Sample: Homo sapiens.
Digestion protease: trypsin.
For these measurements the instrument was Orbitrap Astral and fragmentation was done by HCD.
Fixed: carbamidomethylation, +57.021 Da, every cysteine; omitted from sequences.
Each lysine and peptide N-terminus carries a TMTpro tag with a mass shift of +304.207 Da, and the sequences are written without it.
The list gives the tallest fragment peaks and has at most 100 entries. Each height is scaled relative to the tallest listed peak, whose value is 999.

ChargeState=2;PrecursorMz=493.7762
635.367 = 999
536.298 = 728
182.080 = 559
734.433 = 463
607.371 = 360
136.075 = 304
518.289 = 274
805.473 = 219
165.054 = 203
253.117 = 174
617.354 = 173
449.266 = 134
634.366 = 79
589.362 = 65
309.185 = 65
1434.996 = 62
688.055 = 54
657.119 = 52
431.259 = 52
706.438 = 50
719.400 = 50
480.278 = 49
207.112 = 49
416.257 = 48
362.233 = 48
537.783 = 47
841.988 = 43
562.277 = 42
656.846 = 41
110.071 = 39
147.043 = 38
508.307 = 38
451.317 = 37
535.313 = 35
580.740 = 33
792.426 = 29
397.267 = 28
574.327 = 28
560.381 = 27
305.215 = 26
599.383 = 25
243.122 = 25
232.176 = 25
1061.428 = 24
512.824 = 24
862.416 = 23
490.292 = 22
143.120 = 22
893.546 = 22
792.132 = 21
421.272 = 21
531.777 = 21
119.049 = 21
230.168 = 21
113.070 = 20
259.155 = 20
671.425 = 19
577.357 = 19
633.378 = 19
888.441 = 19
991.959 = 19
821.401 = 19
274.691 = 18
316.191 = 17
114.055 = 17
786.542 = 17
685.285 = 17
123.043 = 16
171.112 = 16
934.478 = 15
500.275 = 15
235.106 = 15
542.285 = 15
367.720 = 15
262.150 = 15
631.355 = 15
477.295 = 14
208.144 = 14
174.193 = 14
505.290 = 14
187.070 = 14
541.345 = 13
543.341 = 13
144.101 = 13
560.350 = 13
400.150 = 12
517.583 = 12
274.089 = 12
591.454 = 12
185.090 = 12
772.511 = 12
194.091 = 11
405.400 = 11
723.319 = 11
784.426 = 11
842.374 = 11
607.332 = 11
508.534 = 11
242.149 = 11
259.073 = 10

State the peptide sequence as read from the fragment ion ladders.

A neutral mass of 985.538 Da follows from the precursor at m/z 493.7762 with charge 2+.

b ladder (N-terminus first), start = proton (1.007):
b1 362.233: +361.226 = G with the terminal +304.21
b2 449.266: +87.033 = S
b3 536.298: +87.032 = S
b4 635.367: +99.069 = V
b5 734.433: +99.066 = V
b6 805.473: +71.040 = A
End of the b ladder to MH+ - H2O: 163.06 = Y

The matching sequence is GSSVVAY, which has a calculated mass of 985.541 Da.

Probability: 99%
Interpreted peaks: 136.08 [imm(Y)], 171.11 [internal VA], 182.08 [y1], 235.11 [y2-H2O], 253.12 [y2], 305.22 [tag ion], 362.23 [b1], 421.27 [a2], 431.26 [b2-H2O], 449.27 [b2], 508.31 [a3], 518.29 [b3-H2O], 536.30 [b3], 607.37 [a4], 617.35 [b4-H2O], 635.37 [b4], 706.44 [a5], 734.43 [b5], 805.47 [b6]